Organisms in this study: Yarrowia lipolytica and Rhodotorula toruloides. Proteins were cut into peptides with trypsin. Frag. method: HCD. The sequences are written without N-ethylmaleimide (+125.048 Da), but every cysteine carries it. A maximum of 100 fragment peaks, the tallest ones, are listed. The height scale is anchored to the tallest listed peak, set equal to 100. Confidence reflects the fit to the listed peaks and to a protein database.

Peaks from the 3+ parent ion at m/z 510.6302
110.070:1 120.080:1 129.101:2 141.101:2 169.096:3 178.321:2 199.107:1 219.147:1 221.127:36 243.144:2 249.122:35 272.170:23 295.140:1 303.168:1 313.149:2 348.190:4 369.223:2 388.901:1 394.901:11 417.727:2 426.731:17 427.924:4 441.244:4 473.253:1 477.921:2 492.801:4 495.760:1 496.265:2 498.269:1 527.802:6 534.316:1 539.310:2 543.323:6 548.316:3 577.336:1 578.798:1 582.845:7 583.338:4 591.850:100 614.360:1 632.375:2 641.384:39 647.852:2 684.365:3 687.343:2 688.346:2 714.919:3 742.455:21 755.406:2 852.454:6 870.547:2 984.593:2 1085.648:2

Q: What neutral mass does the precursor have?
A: That works out to 1528.869 Da: (m/z − 1.00728) × 3.

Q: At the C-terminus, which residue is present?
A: K, lysine.

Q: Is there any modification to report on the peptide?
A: Nope.

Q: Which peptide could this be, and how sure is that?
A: TFVPTNKPTIQRK
Chance of being right: 0.99
Other contenders: -

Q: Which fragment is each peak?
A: y10^2 at 591.850, y11^2 at 641.384, a2 at 221.127, b2 at 249.122, y6 at 742.455, y10^3 at 394.901, y10-H2O^2 at 582.845, y9^2 at 543.323, PTNK internal at 441.244, y8^2 at 492.801, y11^3 at 427.924, b3 at 348.190, y10-NH3^2 at 583.338, y12^2 at 714.919, y11-H2O^2 at 632.375, y1-H2O at 129.101, PTN internal at 313.149, y8 at 984.593, NK internal at 243.144, y7 at 870.547, y9 at 1085.648, PTN-H2O internal at 295.140, imm. F at 120.080, PT internal at 199.107, y9-H2O^2 at 534.316